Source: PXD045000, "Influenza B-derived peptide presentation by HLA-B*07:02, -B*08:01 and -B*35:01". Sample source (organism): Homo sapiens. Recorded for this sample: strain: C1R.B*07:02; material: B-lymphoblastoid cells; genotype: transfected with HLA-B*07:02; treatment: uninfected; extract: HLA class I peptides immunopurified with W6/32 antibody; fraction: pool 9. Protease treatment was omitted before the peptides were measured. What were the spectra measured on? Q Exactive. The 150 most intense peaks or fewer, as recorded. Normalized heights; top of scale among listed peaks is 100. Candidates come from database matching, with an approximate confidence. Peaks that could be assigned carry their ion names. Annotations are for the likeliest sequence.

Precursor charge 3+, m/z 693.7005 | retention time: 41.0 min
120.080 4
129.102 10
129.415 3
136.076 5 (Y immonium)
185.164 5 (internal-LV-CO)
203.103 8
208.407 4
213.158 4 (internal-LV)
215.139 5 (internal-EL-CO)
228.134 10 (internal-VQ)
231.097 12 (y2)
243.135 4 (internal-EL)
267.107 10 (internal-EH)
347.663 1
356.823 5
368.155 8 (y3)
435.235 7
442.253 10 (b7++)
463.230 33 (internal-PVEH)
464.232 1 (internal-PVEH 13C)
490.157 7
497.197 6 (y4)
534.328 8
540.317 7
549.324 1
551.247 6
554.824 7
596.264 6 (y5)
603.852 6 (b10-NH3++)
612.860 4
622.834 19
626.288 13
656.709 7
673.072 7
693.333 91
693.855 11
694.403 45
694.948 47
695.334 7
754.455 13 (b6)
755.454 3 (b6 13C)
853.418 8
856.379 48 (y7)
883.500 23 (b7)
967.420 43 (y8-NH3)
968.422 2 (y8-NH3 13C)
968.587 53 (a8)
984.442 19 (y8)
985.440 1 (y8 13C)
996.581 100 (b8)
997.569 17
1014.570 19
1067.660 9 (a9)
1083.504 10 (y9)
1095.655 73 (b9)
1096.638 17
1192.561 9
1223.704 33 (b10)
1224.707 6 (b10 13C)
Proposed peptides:
#1 VKRELQELVQYPVEHPD	98%
Chemical formula: C93H147N25O29 | Monoisotopic mass: 2078.0797 Da | Precursor error: +0.0 ppm | Matched intensity: 59% | Backbone bonds with an ion: 9 of 16 | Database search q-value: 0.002 | Source protein: Transitional endoplasmic reticulum ATPase (VCP, P55072) | Protein's organism: Homo sapiens